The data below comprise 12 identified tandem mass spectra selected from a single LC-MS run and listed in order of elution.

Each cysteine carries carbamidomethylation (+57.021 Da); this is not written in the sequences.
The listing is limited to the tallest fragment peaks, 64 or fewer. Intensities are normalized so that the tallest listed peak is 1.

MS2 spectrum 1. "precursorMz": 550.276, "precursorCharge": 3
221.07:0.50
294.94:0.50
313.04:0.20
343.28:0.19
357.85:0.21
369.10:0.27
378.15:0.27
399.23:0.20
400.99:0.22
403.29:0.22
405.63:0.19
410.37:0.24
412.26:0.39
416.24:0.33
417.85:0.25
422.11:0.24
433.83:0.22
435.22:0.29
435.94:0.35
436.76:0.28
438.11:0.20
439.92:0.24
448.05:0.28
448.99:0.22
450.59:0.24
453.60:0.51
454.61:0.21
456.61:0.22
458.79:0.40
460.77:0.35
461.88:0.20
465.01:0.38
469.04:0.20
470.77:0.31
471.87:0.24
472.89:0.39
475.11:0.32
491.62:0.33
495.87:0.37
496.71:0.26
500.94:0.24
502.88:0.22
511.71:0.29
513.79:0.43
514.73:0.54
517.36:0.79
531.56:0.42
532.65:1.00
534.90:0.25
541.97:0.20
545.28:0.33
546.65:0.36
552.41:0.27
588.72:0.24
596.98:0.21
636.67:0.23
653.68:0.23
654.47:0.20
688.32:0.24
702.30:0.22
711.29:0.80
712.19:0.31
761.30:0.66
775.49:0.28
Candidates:
- VKDNENSTSEEIRK (prob. 99%)
Formula: C66H113N21O28
Species: Filifactor alocis
Annotated peaks: {"343.28": "b3", "399.23": "y3-NH3", "416.24": "y3", "475.11": "y8^2", "517.36": "y13^3", "532.65": "y9^2", "545.28": "y4", "596.98": "y10^2", "653.68": "y11^2", "711.29": "y12^2", "761.30": "y6", "775.49": "y13^2"}

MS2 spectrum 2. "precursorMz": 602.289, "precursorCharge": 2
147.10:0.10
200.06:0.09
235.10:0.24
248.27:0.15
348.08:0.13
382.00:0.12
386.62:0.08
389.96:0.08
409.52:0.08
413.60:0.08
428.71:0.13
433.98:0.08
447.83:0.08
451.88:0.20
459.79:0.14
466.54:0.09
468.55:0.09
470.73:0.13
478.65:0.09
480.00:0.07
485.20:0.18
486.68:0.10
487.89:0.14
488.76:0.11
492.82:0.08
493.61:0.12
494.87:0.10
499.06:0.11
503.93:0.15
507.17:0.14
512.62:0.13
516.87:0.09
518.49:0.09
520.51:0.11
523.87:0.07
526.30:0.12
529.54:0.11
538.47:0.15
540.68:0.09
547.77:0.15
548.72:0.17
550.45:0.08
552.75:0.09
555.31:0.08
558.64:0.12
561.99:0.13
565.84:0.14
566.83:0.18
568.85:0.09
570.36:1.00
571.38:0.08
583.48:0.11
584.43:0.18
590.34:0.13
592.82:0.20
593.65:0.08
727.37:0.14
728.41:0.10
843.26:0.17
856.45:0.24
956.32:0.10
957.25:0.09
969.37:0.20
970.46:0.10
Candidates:
- SM(+15.99)IEHNDITK (prob. 99%)
Formula: C49H82N14O19S
Species: Filifactor alocis
Annotated peaks: {"147.10": "y1", "235.10": "b2", "248.27": "y2", "348.08": "b3", "428.71": "y7^2", "590.34": "y5", "727.37": "y6", "843.26": "b7", "856.45": "y7", "956.32": "b8", "969.37": "y8", "970.46": "y8 iso1"}

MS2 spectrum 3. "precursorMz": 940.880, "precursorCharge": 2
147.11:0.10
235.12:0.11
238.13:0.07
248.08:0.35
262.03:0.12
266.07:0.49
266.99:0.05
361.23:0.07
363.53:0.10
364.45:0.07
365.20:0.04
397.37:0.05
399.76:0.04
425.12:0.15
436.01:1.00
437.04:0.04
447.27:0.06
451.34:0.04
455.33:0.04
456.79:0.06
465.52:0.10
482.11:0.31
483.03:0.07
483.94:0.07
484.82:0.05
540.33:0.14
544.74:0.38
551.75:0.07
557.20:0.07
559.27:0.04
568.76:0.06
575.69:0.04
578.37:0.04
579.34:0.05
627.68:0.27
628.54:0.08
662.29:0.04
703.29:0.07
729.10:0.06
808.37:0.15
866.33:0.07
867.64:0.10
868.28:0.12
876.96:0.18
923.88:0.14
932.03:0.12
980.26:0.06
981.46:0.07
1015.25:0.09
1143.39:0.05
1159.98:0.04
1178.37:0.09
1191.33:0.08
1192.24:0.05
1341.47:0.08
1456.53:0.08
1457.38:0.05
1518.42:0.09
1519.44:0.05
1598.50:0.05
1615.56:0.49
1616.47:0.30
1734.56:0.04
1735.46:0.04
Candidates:
- GAHPSQCYNYYDYDK (prob. 99%)
Formula: C83H109N21O28S
Species: Filifactor alocis
Annotated peaks: {"147.11": "y1", "238.13": "a3", "248.08": "b3-H2O", "262.03": "y2", "266.07": "b3", "425.12": "y3", "482.11": "y7-H2O^2", "540.33": "y4", "578.37": "b6", "703.29": "y5", "808.37": "y12^2", "866.33": "y6", "867.64": "b14^2 or y13-H2O^2", "876.96": "y13^2", "932.03": "p-H2O^2", "980.26": "y7", "1015.25": "b9", "1143.39": "y8", "1178.37": "b10", "1341.47": "b11", "1456.53": "b12", "1457.38": "b12 iso1", "1518.42": "y11", "1519.44": "y11 iso1", "1598.50": "y12-NH3", "1615.56": "y12", "1616.47": "y12 iso1", "1734.56": "b14", "1735.46": "b14 iso1"}

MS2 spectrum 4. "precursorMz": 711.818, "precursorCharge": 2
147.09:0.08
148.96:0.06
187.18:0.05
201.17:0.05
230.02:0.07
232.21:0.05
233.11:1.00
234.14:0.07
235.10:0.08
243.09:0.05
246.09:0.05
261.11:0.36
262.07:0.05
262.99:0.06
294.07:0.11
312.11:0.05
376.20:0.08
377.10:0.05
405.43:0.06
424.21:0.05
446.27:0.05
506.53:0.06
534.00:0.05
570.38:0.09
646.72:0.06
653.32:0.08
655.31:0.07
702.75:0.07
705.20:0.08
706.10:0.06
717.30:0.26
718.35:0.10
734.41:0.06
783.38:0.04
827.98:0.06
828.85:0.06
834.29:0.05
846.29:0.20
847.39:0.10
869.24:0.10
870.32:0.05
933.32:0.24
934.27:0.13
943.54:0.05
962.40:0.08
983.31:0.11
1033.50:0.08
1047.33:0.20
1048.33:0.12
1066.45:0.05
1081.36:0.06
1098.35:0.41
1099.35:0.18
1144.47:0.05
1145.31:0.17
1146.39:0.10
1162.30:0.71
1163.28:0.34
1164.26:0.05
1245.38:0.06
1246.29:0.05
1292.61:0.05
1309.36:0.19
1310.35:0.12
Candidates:
- IFDNSEFM(+15.99)EFK (prob. 99%)
Formula: C65H91N13O21S
Species: Filifactor alocis
Annotated peaks: {"147.09": "y1", "233.11": "a2", "243.09": "b2-H2O", "261.11": "b2", "294.07": "y2", "376.20": "b3", "570.38": "y4", "655.31": "y10^2", "702.75": "p-H2O^2", "717.30": "y5", "718.35": "y5 iso1", "846.29": "y6", "847.39": "y6 iso1", "933.32": "y7", "934.27": "y7 iso1", "983.31": "b8-NH3", "1047.33": "y8", "1048.33": "y8 iso1", "1144.47": "y9-H2O", "1145.31": "y9-NH3", "1146.39": "y9-NH3 iso1", "1162.30": "y9", "1163.28": "y9 iso1", "1309.36": "y10", "1310.35": "y10 iso1"}

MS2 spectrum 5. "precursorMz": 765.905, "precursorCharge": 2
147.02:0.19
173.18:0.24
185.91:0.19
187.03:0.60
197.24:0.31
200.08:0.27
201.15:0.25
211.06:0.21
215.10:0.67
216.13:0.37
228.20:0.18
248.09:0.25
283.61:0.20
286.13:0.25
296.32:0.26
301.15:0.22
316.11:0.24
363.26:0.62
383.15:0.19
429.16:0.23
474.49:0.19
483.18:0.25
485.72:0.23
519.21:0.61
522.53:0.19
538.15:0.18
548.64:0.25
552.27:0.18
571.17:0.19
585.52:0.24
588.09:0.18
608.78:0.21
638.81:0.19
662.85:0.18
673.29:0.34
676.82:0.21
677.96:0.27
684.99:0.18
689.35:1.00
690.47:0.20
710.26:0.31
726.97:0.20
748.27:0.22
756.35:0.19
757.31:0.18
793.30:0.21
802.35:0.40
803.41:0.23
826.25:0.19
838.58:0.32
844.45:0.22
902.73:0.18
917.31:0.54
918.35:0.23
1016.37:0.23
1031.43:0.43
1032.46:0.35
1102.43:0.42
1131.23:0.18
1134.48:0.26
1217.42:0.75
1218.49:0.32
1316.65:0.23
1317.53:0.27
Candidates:
- LTVDANDIGLGVDTK (prob. 99%)
Formula: C65H111N17O25
Species: Filifactor alocis
Annotated peaks: {"147.02": "y1", "187.03": "a2", "215.10": "b2", "248.09": "y2", "286.13": "a3", "363.26": "y3", "429.16": "b4", "519.21": "y5", "689.35": "y7", "690.47": "y7 iso1", "802.35": "y8", "803.41": "y8 iso1", "917.31": "y9", "918.35": "y9 iso1", "1031.43": "y10", "1032.46": "y10 iso1", "1102.43": "y11", "1217.42": "y12", "1218.49": "y12 iso1", "1316.65": "y13"}

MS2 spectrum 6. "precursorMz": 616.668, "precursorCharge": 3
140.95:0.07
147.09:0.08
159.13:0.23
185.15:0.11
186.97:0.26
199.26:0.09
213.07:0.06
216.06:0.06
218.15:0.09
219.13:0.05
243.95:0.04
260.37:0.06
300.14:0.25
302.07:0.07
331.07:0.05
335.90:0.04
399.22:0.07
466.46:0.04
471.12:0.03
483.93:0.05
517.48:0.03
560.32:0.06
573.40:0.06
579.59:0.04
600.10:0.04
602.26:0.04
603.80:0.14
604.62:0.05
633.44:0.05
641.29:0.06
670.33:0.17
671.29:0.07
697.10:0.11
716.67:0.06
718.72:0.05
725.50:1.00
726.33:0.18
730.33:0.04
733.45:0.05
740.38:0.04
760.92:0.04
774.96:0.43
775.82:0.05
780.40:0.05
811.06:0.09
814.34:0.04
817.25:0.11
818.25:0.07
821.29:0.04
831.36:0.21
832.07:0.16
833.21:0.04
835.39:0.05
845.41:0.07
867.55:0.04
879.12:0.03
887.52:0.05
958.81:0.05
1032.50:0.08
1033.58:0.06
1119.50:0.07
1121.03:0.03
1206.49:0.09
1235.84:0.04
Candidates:
- GELVGWSSSKFPIELAK (prob. 99%)
Formula: C86H134N20O25
Species: Filifactor alocis
Annotated peaks: {"147.09": "y1", "159.13": "immonium W", "186.97": "b2", "218.15": "y2", "300.14": "b3", "331.07": "y3", "399.22": "b4", "560.32": "y10^2", "573.40": "y5", "603.80": "y11^2", "670.33": "y6", "671.29": "y6 iso1", "697.10": "y12^2", "725.50": "y13^2", "774.96": "y14^2", "817.25": "y7", "818.25": "y7 iso1", "831.36": "y15^2", "1032.50": "y9", "1119.50": "y10", "1206.49": "y11"}

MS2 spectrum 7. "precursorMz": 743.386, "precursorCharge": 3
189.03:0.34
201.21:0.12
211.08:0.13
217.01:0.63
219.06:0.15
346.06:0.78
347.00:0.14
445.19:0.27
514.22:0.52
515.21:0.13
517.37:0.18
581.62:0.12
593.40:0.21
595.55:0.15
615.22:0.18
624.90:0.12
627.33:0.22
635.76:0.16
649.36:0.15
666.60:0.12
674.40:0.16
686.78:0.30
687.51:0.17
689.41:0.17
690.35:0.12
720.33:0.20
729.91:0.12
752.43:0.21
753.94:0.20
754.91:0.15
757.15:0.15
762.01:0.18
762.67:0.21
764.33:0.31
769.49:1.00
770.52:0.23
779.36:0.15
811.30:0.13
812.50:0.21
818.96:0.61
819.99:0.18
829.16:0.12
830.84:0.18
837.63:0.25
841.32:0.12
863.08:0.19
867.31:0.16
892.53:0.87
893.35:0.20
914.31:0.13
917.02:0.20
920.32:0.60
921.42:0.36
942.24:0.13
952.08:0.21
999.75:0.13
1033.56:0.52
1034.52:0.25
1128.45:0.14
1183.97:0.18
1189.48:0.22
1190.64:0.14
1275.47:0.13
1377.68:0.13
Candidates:
- SEEVFVCSTGVIGVHLPLER (prob. 99%)
Formula: C98H158N26O31S
Species: Filifactor alocis
Annotated peaks: {"189.03": "a2", "217.01": "b2", "346.06": "b3", "445.19": "b4", "514.22": "y4", "515.21": "y4 iso1", "517.37": "y9^2", "595.55": "y11^2 or y16^3", "627.33": "y5", "674.40": "b13-H2O^2", "689.41": "y13^2", "764.33": "y6", "769.49": "y14^2", "818.96": "y15^2", "892.53": "y16^2", "920.32": "y8 or b8-H2O", "942.24": "y17^2", "1033.56": "y9", "1034.52": "y9 iso1", "1377.68": "y13"}

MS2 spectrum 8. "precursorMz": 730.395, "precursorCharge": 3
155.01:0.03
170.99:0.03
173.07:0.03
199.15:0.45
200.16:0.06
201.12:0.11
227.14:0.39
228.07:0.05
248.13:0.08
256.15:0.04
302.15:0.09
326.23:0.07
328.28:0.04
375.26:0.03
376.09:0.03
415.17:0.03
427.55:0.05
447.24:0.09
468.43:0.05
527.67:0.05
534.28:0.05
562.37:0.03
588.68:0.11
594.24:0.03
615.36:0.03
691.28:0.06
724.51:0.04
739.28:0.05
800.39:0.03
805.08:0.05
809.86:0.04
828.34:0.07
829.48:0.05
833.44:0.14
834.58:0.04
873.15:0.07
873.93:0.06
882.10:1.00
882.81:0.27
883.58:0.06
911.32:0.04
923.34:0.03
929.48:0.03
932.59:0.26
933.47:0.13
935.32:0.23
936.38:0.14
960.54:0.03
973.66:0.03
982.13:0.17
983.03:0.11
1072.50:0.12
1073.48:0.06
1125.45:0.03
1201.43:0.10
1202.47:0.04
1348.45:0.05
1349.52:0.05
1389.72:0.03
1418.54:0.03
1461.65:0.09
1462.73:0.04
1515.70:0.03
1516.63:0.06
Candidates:
- LIVTPGFLFEHPVYEAQTK (prob. 99%)
Formula: C105H157N23O28
Species: Filifactor alocis
Annotated peaks: {"199.15": "a2", "227.14": "b2", "248.13": "y2", "326.23": "b3", "376.09": "y3", "447.24": "y4", "588.68": "y15^3", "739.28": "y6", "805.08": "y13^2", "833.44": "y14^2", "882.10": "y15^2", "932.59": "y16^2", "935.32": "y8", "936.38": "y8 iso1", "982.13": "y17^2", "1072.50": "y9", "1073.48": "y9 iso1", "1201.43": "y10", "1202.47": "y10 iso1", "1461.65": "y12", "1462.73": "y12 iso1"}

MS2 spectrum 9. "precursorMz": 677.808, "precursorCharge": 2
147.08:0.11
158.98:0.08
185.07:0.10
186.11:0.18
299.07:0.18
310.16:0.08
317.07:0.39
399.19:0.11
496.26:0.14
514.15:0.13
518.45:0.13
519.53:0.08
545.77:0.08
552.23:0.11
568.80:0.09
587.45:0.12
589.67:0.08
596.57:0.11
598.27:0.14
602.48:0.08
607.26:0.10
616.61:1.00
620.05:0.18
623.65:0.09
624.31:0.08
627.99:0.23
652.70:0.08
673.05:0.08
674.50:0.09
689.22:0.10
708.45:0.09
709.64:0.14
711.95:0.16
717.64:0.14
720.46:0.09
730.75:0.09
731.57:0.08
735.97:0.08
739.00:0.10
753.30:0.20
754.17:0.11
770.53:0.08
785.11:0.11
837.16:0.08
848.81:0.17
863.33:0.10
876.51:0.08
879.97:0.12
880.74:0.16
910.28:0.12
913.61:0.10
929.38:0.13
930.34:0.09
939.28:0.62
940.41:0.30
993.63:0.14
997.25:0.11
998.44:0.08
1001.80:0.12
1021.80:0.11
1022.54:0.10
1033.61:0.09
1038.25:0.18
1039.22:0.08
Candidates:
- DSNVWEQWYK (prob. 99%)
Formula: C63H83N15O19
Species: Filifactor alocis
Annotated peaks: {"147.08": "y1", "158.98": "immonium W", "185.07": "b2-H2O", "299.07": "b3-H2O", "310.16": "y2", "317.07": "b3", "399.19": "b4-NH3", "496.26": "y3", "607.26": "y4-NH3", "624.31": "y4", "753.30": "y5", "754.17": "y5 iso1", "939.28": "y6", "940.41": "y6 iso1"}

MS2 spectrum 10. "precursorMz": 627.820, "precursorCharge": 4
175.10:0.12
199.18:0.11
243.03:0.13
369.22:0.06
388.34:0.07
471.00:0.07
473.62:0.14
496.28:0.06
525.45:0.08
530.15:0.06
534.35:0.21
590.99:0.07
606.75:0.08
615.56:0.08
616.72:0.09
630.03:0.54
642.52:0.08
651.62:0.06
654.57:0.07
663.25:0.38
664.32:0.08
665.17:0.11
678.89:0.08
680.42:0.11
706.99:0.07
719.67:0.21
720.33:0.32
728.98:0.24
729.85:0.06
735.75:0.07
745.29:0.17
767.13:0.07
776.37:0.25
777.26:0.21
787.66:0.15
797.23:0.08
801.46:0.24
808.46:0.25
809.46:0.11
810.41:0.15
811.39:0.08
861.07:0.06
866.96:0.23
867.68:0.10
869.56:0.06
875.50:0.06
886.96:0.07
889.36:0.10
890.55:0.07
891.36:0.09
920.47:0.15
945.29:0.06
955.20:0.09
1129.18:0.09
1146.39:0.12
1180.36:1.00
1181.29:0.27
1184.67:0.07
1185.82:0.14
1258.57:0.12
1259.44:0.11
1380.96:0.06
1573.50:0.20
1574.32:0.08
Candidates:
- SGDHVALGHALAEPTYLLEEMVR (prob. 99%)
Formula: C110H174N30O35S
Species: Filifactor alocis
Annotated peaks: {"175.10": "y1", "199.18": "b4^2", "496.28": "b5", "534.35": "y4", "630.03": "b13^2", "663.25": "y5", "664.32": "y5 iso1", "680.42": "b7", "728.98": "b15^2", "776.37": "y6", "801.46": "b16-H2O^2", "810.41": "b16^2", "866.96": "b17^2", "889.36": "y7", "890.55": "y7 iso1", "945.29": "b10", "1258.57": "b13", "1259.44": "b13 iso1"}

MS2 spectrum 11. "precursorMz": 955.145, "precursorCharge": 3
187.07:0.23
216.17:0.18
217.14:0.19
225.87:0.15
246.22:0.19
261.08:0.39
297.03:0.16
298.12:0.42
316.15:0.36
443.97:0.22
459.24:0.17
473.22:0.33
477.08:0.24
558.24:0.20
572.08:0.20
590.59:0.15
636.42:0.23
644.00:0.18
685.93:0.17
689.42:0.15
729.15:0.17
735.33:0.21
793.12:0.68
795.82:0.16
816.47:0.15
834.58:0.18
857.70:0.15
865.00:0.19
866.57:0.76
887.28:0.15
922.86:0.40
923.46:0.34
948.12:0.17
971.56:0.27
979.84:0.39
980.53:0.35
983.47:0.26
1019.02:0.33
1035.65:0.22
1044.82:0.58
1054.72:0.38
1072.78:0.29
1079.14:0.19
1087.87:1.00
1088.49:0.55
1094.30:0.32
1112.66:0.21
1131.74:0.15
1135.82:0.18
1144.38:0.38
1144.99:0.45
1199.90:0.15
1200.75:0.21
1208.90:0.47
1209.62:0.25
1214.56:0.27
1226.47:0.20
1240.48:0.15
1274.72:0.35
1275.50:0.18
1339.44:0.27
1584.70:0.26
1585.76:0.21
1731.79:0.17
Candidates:
- VSEMELSENLFGAEINEHVVYQVVK (prob. 99%)
Formula: C127H199N31O42S
Species: Filifactor alocis
Annotated peaks: {"187.07": "b2", "246.22": "y2", "298.12": "b3-H2O", "316.15": "b3", "473.22": "y4", "558.24": "b5-H2O", "636.42": "y5", "689.42": "b6", "729.15": "y12^2", "735.33": "y6", "793.12": "y14^2", "816.47": "b15-H2O^2 or y7-H2O", "834.58": "y7", "866.57": "y15^2", "887.28": "b8-H2O or y23-H2O^3", "922.86": "y16^2", "971.56": "y8", "979.84": "y17^2", "1035.65": "y18-H2O^2", "1044.82": "y18^2", "1079.14": "y19-H2O^2", "1087.87": "y19^2", "1144.99": "y20^2", "1208.90": "y21^2", "1214.56": "y10", "1274.72": "y22^2", "1339.44": "y23^2", "1584.70": "y14", "1585.76": "y14 iso1", "1731.79": "y15"}

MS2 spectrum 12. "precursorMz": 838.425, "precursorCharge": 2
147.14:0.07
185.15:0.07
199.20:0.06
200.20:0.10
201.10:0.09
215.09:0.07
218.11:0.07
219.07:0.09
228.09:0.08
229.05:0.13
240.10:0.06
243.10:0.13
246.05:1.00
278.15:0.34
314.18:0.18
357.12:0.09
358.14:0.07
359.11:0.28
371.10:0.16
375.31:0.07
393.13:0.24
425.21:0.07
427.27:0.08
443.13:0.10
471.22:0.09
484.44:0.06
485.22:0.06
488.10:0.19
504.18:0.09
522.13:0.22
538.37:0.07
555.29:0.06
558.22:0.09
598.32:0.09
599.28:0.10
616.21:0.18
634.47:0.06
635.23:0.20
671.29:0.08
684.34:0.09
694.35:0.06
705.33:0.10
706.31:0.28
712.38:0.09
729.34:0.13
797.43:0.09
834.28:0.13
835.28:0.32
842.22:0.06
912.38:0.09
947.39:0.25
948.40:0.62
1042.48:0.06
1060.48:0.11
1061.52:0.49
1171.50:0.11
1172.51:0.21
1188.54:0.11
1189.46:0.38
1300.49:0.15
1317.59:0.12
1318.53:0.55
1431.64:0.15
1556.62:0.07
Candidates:
- MNIEQILEAIENMK (prob. 99%)
Formula: C71H122N18O24S2
Species: Filifactor alocis
Annotated peaks: {"147.14": "y1", "218.11": "a2", "228.09": "b2-H2O", "229.05": "b2-NH3", "246.05": "b2", "278.15": "y2", "359.11": "b3", "471.22": "b4-NH3", "488.10": "b4", "504.18": "y4-NH3", "598.32": "b5-H2O", "599.28": "b5-NH3", "616.21": "b5", "705.33": "y6", "712.38": "b6-NH3", "729.34": "b6", "834.28": "y7", "947.39": "y8", "1060.48": "y9", "1171.50": "y10-NH3", "1188.54": "y10", "1300.49": "y11-NH3", "1317.59": "y11"}

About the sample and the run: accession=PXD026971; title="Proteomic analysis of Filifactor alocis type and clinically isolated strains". The sample originates from Filifactor alocis. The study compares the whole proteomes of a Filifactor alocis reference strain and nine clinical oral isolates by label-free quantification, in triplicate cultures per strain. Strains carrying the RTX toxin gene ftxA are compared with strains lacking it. The sample: material: cells; medium: fastidious anaerobe agar; time: 3 days; extract: tryptic digest (PreOmics iST). Digestion was done with trypsin. The peptide ions were fragmented by HCD; the mass spectrometer was Orbitrap Fusion. Fragment tolerance: 0.5 m/z.